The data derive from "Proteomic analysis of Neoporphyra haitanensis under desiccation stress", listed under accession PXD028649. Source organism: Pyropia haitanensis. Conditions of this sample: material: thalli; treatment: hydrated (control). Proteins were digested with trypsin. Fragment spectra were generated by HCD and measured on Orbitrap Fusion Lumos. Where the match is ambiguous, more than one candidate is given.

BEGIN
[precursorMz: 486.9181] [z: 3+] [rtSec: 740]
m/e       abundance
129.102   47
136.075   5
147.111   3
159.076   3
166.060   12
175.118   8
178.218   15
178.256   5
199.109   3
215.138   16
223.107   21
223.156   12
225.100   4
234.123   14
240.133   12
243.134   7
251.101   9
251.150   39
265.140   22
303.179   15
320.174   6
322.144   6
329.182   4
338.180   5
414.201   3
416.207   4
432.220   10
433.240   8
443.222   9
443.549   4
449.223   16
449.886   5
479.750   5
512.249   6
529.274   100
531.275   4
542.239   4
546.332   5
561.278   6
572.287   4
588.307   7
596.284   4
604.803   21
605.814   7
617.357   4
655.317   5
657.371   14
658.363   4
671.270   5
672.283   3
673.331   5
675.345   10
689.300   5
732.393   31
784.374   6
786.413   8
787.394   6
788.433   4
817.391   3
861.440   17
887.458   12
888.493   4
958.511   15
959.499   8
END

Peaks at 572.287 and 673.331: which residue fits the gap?
Spacing 101.044 -> threonine (T), residue mass 101.048.

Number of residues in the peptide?
Number of residues: 13.

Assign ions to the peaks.
136.075	immonium Y
175.118	y1
223.107	SY-CO internal
223.156	a2
225.100	HS internal
251.101	SY internal
251.150	b2
265.140	y5(2+)
303.179	y3
320.174	b3-H2O
329.182	y6(2+)
338.180	b3
432.220	y4
449.223	y12(3+)
479.750	y9(2+)
512.249	y5-NH3
529.274	y5
561.278	y10(2+)
572.287	b5
596.284	y11-NH3(2+)
604.803	y11(2+)
655.317	b6-H2O
657.371	y6
673.331	b6
784.374	b7-H2O
786.413	y7
887.458	y8
958.511	y9

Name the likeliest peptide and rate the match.
LHSYATEKPEGAR
Confidence: 99%